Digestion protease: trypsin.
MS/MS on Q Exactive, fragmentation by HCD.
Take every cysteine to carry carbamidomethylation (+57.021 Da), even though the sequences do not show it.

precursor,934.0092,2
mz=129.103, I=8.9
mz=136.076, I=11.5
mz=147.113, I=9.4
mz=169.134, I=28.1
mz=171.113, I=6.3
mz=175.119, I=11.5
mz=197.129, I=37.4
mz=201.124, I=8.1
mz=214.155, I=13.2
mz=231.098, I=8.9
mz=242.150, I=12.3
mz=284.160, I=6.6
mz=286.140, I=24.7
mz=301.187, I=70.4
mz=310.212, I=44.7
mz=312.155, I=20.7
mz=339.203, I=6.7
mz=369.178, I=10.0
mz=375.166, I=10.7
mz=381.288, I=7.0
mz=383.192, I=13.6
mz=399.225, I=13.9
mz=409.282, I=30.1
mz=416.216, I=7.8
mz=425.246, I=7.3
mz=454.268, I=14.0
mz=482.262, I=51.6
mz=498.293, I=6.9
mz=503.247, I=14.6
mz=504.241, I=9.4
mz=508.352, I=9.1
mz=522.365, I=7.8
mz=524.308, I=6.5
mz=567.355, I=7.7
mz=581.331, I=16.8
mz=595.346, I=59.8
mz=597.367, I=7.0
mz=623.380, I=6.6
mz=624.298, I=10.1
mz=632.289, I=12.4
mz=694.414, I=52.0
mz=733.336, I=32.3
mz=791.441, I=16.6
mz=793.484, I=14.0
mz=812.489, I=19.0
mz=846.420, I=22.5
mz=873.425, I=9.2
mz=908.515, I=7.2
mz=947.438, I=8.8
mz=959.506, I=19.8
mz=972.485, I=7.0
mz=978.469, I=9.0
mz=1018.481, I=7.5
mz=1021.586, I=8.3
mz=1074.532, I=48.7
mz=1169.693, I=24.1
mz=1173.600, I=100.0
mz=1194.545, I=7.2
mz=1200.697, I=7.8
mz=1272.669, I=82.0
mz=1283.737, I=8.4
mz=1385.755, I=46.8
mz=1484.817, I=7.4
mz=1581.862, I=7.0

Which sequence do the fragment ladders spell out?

Charge 2+ and m/z 934.0092 put the neutral mass of the precursor at 1866.004 Da.

y series | from C-terminus | start H2O + H+ (19.018):
y1 147.113: +128.095 = K
y3 301.187: +154.074 = a gap that could be G + P
y4 416.216: +115.029 = D
y5 503.247: +87.031 = S
y6 632.289: +129.042 = E
y7 733.336: +101.047 = T
y8 846.420: +113.084 = L/I
y9 959.506: +113.086 = L/I
y10 1074.532: +115.026 = D
y11 1173.600: +99.068 = V
y12 1272.669: +99.069 = V
y13 1385.755: +113.086 = L/I
y14 1484.817: +99.062 = V
y15 1581.862: +97.045 = P
Remainder from the last y ion to MH+: 285.15 = a gap that could be E + R, or V + W

b fragments, read from the N-terminus, starting with one proton (1.007):
b2 171.113: +170.106 = a gap that could be A + V, or G + L/I
b3 286.140: +115.027 = D
b4 383.192: +97.052 = P
b5 482.262: +99.070 = V
b6 595.346: +113.084 = L/I
b7 694.414: +99.068 = V
b8 793.484: +99.070 = V
b9 908.515: +115.031 = D
b10 1021.586: +113.071 = L/I

The steps fix <gap 170.106>DPVLVVDLLTESD<gap 154.074>K, where a mass stands for residues that they leave open. Mass does not tell L from I, so L stands for either.

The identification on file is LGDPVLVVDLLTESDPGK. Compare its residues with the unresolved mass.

170.106 Da is LG, whose residues add up to 170.106.
154.074 Da is PG, whose residues add up to 154.074.
Peptide mass: 1865.999 Da (calculated).

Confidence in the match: very high
Peak identities: 1173.600 (y11), 1272.669 (y12), 301.187 (y3), 595.346 (b6), 694.414 (b7), 482.262 (b5), 1074.532 (y10), 1385.755 (y13), 310.212 (int. PVL), 197.129 (int. PV), 733.336 (y7), 409.282 (int. PVLV), 169.134 (int. PV-CO), 286.140 (b3), 846.420 (y8), 312.155 (int. DPV), 959.506 (y9), 791.441 (y15(2+)), 503.247 (y5), 793.484 (b8), 454.268 (a5), 383.192 (b4), 632.289 (y6), 369.178 (int. GDPV), 147.113 (y1), 508.352 (int. PVLVV), 129.103 (y1-H2O), 231.098 (int. TE), 1021.586 (b10), 416.216 (y4), 567.355 (a6), 1484.817 (y14), 908.515 (b9), 1581.862 (y15), 623.380 (int. PVLVVD), 284.160 (y3-NH3), 171.113 (b2)